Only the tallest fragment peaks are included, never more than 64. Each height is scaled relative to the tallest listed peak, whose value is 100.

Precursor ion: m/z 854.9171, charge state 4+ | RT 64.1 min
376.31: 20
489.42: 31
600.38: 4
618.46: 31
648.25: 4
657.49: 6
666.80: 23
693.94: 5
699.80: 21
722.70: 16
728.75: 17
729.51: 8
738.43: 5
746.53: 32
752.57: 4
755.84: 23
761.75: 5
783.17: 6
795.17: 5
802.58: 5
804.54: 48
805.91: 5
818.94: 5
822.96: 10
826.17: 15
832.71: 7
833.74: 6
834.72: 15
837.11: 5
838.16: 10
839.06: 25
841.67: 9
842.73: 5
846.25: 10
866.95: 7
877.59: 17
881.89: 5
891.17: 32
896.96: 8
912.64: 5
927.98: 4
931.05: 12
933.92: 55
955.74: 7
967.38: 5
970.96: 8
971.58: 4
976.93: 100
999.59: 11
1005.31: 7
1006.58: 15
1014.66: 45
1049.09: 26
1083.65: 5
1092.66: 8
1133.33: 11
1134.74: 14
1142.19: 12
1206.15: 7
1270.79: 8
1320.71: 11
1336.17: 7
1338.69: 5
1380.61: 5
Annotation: 376.31 (y1) | 489.42 (y2) | 618.46 (y3) | 746.53 (y4) | 877.59 (y5) | 1006.58 (y6) | 1134.74 (y7) | 1320.71 (y9) | 971.58 (y14++) | 1338.69 (b11) | 738.43 (b12++) | 802.58 (b13++) | 866.95 (b14++) | 931.05 (b15++) | 999.59 (b16++) | 666.80 (b16+++) | 1049.09 (b17++) | 699.80 (b17+++) | 1092.66 (b18++) | 728.75 (b18+++) | 1142.19 (b19++) | 1206.15 (b20++) | 804.54 (b20+++) | 1270.79 (b21++) | 1336.17 (b22++) | 891.17 (b22+++) | 933.92 (b23+++) | 976.93 (b24+++) | 1014.66 (b25+++) | 600.38 (y3-H2O) | 1083.65 (b18-H2O++) | 1133.33 (b19-H2O++)
Potential peptides:
  [+229.1629]-VM[+15.9949]ETSAQSSGDHQEQHVSVQEMQELK[+229.1629] (confidence 0.99)
Chemical formula: C135[13C]8H232N38[15N]2O52S2
Calculated monoisotopic mass: 3415.6390 Da
Precursor mass error: +0.1 ppm
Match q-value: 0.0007
Protein: Nucleoprotein TPR (TPR, P12270)
Position in protein: 1455-1480
Taxon: Homo sapiens
Observed mass: 3415.639 Da

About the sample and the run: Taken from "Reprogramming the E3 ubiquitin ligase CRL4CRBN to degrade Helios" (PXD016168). organism=Homo sapiens. Sample conditions: run type: fraction series; strain: Jurkat; material: cells; health: T-cell acute lymphoblastic leukemia cell line; time: 4 hours; tmt channels: vehicle (DMSO) x3, ALV1 1 µM, ALV2 1 µM; fraction: 24. The protease here was trypsin. Tandem mass spectra were obtained on Orbitrap Fusion Lumos by means of CID fragmentation. Fragment masses are of low resolution, good to about 0.5 m/z.